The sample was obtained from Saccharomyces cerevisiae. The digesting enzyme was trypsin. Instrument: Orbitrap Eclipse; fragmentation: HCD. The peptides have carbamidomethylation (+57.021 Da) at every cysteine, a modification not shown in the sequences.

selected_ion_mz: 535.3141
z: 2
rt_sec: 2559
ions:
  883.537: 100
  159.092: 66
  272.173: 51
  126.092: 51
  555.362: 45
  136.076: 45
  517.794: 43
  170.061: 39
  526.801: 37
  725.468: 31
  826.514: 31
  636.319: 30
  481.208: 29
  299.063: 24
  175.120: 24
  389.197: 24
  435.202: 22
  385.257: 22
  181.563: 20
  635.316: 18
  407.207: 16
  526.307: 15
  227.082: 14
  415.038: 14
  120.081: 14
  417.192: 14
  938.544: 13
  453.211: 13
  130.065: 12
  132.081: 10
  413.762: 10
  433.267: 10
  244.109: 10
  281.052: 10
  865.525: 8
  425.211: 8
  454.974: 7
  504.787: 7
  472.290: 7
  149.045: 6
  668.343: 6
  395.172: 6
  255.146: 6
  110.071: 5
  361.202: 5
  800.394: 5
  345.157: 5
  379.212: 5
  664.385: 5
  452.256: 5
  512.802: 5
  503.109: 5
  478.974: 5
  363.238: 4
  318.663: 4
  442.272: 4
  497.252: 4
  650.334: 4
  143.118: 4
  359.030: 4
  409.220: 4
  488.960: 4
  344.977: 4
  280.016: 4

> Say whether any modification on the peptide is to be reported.
Yes, list acetylation on K4 and acetylation on K5.

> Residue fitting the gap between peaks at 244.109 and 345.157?
gap=101.048; residue=threonine (T); residue mass=101.048

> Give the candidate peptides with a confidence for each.
WGTK(+42.01)K(+42.01)LPR
Reliability: highly likely, 90%
Could also be: none

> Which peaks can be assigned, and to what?
| m/z | ion |
|---|---|
| 175.120 | y1+ |
| 272.173 | y2+ |
| 385.257 | y3+ |
| 555.362 | y4+ |
| 725.468 | y5+ |
| 363.238 | y5++ |
| 826.514 | y6+ |
| 413.762 | y6++ |
| 883.537 | y7+ |
| 442.272 | y7++ |
| 244.109 | b2+ |
| 345.157 | b3+ |
| 255.146 | y2-NH3+ |
| 865.525 | y7-H2O+ |
| 433.267 | y7-H2O++ |
| 497.252 | b4-H2O+ |
| 668.343 | b5-NH3+ |
| 526.307 | prec-H2O++ |
| 526.801 | prec-NH3++ |
| 126.092 | Imm-K(ac)-NH3 |
| 143.118 | Imm-K(ac) |
| 159.092 | Imm-W |

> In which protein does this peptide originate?
Large ribosomal subunit protein uL3 (RPL3, P14126), residues 233 to 240.

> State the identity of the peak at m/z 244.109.
The ion b2+ gives the peak at m/z 244.109; it corresponds to the first 2 residues (WG), charge 1+.

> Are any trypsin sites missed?
It has none.